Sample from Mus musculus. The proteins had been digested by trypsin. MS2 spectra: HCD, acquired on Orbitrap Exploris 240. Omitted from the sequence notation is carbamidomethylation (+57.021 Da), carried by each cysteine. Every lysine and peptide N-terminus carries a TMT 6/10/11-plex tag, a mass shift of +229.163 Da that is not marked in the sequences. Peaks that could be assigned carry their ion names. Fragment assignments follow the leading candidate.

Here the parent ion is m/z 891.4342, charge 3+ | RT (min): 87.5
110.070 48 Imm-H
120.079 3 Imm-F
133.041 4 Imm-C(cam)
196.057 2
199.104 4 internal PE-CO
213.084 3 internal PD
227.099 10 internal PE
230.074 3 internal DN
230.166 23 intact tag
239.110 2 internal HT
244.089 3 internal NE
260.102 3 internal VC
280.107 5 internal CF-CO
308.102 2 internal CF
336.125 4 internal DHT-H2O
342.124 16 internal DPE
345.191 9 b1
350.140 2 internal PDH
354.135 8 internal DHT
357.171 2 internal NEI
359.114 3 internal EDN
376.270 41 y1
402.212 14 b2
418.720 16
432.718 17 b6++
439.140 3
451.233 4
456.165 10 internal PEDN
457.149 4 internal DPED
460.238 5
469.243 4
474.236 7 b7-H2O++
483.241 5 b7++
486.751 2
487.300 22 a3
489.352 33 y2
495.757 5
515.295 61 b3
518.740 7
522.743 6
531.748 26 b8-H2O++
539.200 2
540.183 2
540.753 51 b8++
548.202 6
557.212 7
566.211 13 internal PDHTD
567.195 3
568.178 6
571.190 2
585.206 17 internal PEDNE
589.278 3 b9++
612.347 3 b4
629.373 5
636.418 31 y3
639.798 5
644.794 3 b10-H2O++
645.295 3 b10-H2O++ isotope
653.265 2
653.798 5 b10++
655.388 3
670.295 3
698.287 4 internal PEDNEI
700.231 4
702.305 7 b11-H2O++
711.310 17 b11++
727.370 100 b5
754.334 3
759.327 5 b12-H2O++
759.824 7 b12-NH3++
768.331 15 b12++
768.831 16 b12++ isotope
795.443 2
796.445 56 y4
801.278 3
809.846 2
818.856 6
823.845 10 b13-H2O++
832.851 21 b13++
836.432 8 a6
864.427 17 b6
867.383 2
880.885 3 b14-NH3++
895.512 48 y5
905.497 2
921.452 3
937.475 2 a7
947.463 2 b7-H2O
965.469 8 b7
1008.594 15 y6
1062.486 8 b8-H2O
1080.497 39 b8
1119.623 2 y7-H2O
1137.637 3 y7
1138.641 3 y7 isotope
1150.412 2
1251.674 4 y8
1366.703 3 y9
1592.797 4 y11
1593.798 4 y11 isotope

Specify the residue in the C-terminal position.
K, that is, lysine.

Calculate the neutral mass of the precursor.
The neutral mass is 2671.281 Da, from (m/z − 1.00728) × 3.

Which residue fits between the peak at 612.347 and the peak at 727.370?
For a gap of 115.023, the match is aspartate (D), with residue mass 115.027.

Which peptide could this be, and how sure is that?
N(deam)GLPDHTDPEDNEIVCFLK (confidence 0.99)

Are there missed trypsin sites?
Count: 0.